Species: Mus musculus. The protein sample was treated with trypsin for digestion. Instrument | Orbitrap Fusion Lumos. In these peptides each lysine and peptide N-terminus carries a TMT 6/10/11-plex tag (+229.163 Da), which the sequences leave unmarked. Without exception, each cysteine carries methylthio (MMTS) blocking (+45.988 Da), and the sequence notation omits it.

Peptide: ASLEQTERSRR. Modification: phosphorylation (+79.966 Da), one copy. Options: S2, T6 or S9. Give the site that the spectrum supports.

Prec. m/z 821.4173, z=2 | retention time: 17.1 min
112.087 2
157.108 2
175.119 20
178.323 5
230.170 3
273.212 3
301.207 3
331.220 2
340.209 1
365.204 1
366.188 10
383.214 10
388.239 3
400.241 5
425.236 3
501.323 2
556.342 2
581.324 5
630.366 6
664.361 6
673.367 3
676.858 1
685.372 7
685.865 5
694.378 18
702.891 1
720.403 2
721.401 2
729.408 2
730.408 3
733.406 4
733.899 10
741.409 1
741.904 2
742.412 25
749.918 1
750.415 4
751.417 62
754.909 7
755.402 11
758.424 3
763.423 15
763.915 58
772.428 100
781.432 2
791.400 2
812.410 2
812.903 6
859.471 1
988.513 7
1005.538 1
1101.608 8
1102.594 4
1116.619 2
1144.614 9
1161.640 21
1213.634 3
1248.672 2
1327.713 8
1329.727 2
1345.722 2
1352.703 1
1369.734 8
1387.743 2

Modification at S9 explains b_6 at 859.471, b_7 at 988.513 and b_8 at 1144.614; modification at T6 does not. Checked against b_4 at 630.366, b_7 at 988.513 and b_8 at 1144.614: S9 fits, no fit for S2. The modification sits at S9, so the peptide is ASLEQTERS[Phospho]RR.

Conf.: confident, 99%
Ion assignments: 112.087: imm(R-NH3); 157.108: y_1-H2O; 175.119: y_1; 230.170: intact tag; 273.212: a_1; 301.207: b_1; 331.220: y_2; 388.239: b_2; 400.241: y_3-H3PO4; 501.323: b_3; 556.342: y_4-H3PO4; 630.366: b_4; 758.424: b_5; 772.428: precursor-H3PO4++; 812.410: precursor-H2O++; 812.903: precursor-NH3++; 859.471: b_6; 988.513: b_7; 1116.619: a_8; 1144.614: b_8; 1213.634: b_9-H3PO4; 1369.734: b_10-H3PO4